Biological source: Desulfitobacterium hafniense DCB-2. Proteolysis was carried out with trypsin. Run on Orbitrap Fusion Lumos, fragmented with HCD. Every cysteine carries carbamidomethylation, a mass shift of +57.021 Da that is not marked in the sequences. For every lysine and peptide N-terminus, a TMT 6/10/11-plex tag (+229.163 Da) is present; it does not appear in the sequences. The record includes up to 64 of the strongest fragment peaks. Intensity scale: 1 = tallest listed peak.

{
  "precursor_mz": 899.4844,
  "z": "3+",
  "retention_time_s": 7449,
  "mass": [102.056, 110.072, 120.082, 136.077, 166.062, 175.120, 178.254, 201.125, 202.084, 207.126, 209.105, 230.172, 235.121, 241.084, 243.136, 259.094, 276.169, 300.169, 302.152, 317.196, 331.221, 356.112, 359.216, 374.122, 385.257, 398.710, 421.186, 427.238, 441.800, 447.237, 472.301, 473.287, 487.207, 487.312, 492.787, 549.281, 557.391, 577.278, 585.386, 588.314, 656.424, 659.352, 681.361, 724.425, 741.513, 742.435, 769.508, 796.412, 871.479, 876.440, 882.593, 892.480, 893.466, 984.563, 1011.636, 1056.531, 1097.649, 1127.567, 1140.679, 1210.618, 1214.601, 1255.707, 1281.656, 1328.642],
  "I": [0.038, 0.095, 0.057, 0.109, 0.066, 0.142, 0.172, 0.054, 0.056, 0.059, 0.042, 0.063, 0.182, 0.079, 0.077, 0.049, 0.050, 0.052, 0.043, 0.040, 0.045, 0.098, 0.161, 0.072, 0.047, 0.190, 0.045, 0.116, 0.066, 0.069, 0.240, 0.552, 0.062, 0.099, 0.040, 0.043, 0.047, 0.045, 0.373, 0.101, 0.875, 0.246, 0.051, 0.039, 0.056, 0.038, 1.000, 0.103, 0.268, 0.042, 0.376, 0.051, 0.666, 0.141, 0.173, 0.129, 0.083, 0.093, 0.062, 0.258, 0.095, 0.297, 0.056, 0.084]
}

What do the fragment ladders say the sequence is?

The precursor at m/z 899.4844 with charge 3+ has a neutral mass of 2695.431 Da.

With water plus a proton (19.018) as the starting point, the y ladder from the C-terminus reads:
y1 175.120: +156.102 = R
y3 317.196: +142.076 = tentatively A + A
y 473.287: +156.091 = maybe R, or G + V; order not shown
y 588.314: +115.027 = tentatively D
y 659.352: +71.038 = A
y 796.412: +137.060 = H
y 893.466: +97.054 = P
y 1056.531: +163.065 = Y
y 1127.567: +71.036 = A
y 1214.601: +87.034 = S
y 1328.642: +114.041 = N
What is left from the last y ion to MH+: 1367.80 = a gap (residues unknown)

The b series goes from the N-terminus, and its starting value is a proton (1.007):
b1 359.216: +358.209 = E with the terminal +229.16
b2 472.301: +113.085 = L/I
b3 585.386: +113.085 = L/I
b4 656.424: +71.038 = A
b5 769.508: +113.084 = L/I
b6 882.593: +113.085 = L/I
b7 1011.636: +129.043 = E
b8 1140.679: +129.043 = E
b9 1255.707: +115.028 = D

The complement of y 1328.642 lies 113.10 from b 1255.707: L/I

These singly charged ions give only part of the sequence: ELLALLEEDLNSAYPHA<gap 115.027><gap 156.091><gap 142.076>R. L stands for leucine or isoleucine, which have the same mass.

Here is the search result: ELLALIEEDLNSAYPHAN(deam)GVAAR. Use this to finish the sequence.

- N(deam): calculated 115.027, observed 115.027
- GV: calculated 156.090, observed 156.091
- AA: calculated 142.074, observed 142.076
Peptide mass: 2695.402 Da (calculated).

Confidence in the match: very strong
Fragment assignments:
102.06 → immonium E
110.07 → immonium H
136.08 → immonium Y
175.12 → y1+
202.08 → internal NS
207.13 → internal PH-CO
209.11 → internal HA
230.17 → intact tag
235.12 → internal PH
241.08 → internal EE-H2O
243.14 → internal IE
259.09 → internal EE
300.17 → y3-NH3+
317.20 → y3+
331.22 → a1+
356.11 → internal EED-H2O
359.22 → b1+
374.12 → internal EED
398.71 → y8++
421.19 → internal PHAN(deam)
447.24 → y9++
472.30 → b2+
473.29 → y5+
487.21 → internal IEED
557.39 → a3+
577.28 → internal PHAN(deam)GV
585.39 → b3+
588.31 → y6+
656.42 → b4+
659.35 → y7+
741.51 → a5+
769.51 → b5+
796.41 → y8+
876.44 → y9-NH3+
882.59 → b6+
893.47 → y9+
1011.64 → b7+
1056.53 → y10+
1127.57 → y11+
1140.68 → b8+
1214.60 → y12+
1255.71 → b9+
1328.64 → y13+